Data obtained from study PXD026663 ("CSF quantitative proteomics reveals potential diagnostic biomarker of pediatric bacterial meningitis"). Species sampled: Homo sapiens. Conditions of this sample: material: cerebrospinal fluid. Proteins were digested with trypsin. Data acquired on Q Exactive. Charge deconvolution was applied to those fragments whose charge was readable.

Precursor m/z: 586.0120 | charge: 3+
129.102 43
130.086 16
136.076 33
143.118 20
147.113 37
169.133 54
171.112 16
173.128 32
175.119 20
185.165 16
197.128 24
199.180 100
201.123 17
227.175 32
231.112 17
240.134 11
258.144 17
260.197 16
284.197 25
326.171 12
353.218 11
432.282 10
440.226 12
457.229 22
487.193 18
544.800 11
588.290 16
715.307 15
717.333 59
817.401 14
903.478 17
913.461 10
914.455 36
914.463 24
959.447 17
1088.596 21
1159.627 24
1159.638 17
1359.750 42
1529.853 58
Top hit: LLGLSLAGKDQVETALK
Certainty: secure, 99%
Modifications: none; Molecular formula: C78H138N20O25; Mass error: -0.0 ppm; Share of listed intensity explained: 56%
Fragment ions:
y1-18 129.10
y1-17 130.09
LG-28 internal 143.12
y1 147.11
LG internal 171.11
LS-28 internal 173.13
a2 199.18
LS internal 201.12
b2 227.18
GLS-18 internal 240.13
GLS internal 258.14
y2 260.20
b3 284.20
y4 432.28
y10^2+ 544.80
y8 903.48
y10 1088.60
y11 1159.63
y13 1359.75
y15 1529.85